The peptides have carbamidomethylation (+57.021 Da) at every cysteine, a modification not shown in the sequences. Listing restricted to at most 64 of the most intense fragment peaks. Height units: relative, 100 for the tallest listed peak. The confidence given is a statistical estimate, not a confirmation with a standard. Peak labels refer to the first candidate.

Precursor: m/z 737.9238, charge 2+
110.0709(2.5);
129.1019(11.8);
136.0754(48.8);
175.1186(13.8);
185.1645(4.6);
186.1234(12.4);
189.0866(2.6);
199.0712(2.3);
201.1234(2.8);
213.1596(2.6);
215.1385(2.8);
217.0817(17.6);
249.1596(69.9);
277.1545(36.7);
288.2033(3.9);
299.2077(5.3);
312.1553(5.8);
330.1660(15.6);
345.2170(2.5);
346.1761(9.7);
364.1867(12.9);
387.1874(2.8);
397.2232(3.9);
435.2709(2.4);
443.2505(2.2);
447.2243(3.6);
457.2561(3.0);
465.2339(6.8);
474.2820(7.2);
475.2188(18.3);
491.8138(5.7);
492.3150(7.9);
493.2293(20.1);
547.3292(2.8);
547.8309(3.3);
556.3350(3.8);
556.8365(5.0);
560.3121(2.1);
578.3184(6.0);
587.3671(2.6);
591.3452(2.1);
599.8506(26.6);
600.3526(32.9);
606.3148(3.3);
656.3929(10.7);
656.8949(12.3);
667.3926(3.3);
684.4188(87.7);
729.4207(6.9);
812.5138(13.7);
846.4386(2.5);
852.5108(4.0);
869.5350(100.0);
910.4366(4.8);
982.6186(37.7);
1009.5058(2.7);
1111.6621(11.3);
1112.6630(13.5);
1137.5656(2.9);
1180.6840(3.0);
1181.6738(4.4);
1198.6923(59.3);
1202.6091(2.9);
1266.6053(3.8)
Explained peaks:
175.1186,y1 +R
288.2033,y2 +I
474.2820,y3 +W
587.3671,y4 +I
684.4188,y5 +P
812.5138,y6 +K
869.5350,y7 +G
435.2709,y7 2+
982.6186,y8 +I
491.8138,y8 2+
1111.6621,y9 +E
556.3350,y9 2+
1198.6923,y10 +S
599.8506,y10 2+
656.3929,y11 2+ +L
277.1545,b2 +YL
364.1867,b3 +S
493.2293,b4 +E
606.3148,b5 +I
457.2561,y3-NH3
667.3926,y5-NH3
852.5108,y7-NH3
547.3292,y9-H2O 2+
1180.6840,y10-H2O
1181.6738,y10-NH3
346.1761,b3-H2O
475.2188,b4-H2O
249.1596,a2
465.2339,a4
578.3184,a5
186.1234,int(GK)
189.0866,int(SE-CO)
199.0712,int(SE-H2O)
201.1234,int(LS)
217.0817,int(SE)
299.2077,int(IGK)
312.1553,int(LSE-H2O)
330.1660,int(LSE)
387.1874,int(SEIG)
397.2232,int(PIW)
443.2505,int(LSEI)
136.0754,immonium Y
547.8309,y9-H2O 2+ iso1
556.8365,y9 2+ iso1
600.3526,y10 2+ iso1
656.8949,y11 2+ iso1
1112.6630,y9 iso1
Ranked matches:
  YLSEIGKPIWIR (confidence 0.99)
Modifications: none
Formula: C71H111N17O17
Share of listed intensity explained: 92%
Order not shown by the fragments: none

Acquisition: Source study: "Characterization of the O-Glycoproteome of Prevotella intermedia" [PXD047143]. The sample was sourced from Prevotella intermedia ATCC 25611 = DSM 20706. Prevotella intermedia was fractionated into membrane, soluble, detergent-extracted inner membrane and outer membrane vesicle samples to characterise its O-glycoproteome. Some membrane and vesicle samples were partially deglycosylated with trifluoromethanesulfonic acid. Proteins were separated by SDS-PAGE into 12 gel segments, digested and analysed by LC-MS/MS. The sample: strain: ATCC 25611. Proteolysis: trypsin. The data come from Orbitrap Fusion Lumos.